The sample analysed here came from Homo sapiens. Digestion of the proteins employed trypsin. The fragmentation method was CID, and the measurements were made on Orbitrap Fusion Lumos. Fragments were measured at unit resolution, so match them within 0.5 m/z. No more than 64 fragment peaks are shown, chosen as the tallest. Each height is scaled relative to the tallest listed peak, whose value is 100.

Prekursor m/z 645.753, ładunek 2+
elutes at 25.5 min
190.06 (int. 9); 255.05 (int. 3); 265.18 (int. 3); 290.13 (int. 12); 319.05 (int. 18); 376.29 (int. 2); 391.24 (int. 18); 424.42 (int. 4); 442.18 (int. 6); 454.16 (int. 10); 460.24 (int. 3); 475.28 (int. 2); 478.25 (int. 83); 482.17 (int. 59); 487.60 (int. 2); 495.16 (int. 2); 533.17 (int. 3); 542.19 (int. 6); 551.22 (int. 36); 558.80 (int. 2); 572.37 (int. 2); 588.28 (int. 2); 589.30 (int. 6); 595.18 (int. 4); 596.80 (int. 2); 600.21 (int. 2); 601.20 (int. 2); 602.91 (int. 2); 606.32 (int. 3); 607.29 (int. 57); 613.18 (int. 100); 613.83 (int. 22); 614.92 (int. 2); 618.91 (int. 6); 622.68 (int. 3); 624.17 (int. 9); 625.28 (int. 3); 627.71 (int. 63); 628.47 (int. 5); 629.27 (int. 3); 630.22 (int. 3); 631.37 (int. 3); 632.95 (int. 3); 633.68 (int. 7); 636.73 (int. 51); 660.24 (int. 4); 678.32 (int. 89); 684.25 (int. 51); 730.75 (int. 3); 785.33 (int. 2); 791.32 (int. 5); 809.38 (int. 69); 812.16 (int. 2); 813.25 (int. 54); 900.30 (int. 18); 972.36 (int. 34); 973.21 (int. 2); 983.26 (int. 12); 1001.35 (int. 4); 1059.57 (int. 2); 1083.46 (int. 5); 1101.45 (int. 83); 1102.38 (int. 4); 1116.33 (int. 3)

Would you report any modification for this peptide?
Yes. What should be reported: acetylation on the N-terminus and oxidation on M1.

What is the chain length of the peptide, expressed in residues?
10 amino acid residues.

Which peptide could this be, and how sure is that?
[+42.0106]-M[+15.9949]EYMAESTDR - 99%

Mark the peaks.
190.06 [b1], 290.13 [y2], 319.05 [b2], 391.24 [y3], 454.16 [a3], 460.24 [y4-H2O], 478.25 [y4], 482.17 [b3], 551.22 [y9 2+], 589.30 [y5-H2O], 595.18 [b4-H2O], 607.29 [y5], 613.18 [b4], 636.73 [parent-H2O 2+], 660.24 [y6-H2O], 678.32 [y6], 684.25 [b5], 785.33 [a6], 791.32 [y7-H2O], 809.38 [y7], 813.25 [b6], 900.30 [b7], 972.36 [y8], 973.21 [y8 13C], 983.26 [b8-H2O], 1001.35 [b8], 1083.46 [y9-H2O], 1101.45 [y9], 1102.38 [y9 13C], 1116.33 [b9]

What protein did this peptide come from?
60S ribosomal export protein NMD3 (NMD3, Q96D46), residues 1 to 10.

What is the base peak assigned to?
m/z 613.18 is labelled b4, which refers to the first 4 residues (MEYM), charge 1+.